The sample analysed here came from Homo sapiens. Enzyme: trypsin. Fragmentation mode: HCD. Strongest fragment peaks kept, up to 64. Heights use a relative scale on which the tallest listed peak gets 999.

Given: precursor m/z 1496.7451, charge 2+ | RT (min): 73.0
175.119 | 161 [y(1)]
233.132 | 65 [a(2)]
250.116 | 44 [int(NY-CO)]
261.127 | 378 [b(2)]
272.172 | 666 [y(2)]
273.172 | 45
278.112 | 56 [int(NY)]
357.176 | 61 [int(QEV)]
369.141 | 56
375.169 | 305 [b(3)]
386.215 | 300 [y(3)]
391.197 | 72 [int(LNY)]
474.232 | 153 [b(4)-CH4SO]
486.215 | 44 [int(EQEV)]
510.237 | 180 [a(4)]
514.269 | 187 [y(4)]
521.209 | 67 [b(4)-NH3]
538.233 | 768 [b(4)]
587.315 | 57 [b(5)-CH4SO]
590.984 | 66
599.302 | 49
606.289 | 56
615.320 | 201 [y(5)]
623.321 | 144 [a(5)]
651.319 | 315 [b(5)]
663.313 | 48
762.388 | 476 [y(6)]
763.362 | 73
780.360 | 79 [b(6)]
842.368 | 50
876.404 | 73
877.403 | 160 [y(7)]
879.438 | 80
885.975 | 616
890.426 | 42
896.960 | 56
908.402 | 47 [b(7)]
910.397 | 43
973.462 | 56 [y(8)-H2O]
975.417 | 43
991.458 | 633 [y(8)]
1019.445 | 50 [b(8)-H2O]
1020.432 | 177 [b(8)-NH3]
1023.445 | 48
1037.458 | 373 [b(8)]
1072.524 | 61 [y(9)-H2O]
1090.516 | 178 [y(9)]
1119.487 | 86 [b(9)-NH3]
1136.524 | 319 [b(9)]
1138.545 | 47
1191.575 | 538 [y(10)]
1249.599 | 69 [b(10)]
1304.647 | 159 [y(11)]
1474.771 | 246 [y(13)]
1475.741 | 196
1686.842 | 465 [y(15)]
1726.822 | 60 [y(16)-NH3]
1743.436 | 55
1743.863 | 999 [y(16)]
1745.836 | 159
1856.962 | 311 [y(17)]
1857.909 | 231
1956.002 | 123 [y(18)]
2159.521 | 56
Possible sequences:
1. M[+15.9949]LNYIEQEVIGPDGLITVNDFTQNPR, very high
Modified residues: oxidation on M1; Calculated mass: 2991.4648 Da; Precursor mass error: +3.6 ppm; Share of listed intensity explained: 82%; Backbone bonds with an ion: 22 of 25; Protein: Ropporin-1B (ROPN1B, Q9BZX4); Residues: 183-208; Protein's organism: Homo sapiens; Neutral mass: 2991.476 Da; Order taken from the database: M1-L2, P12-D13, G14-L15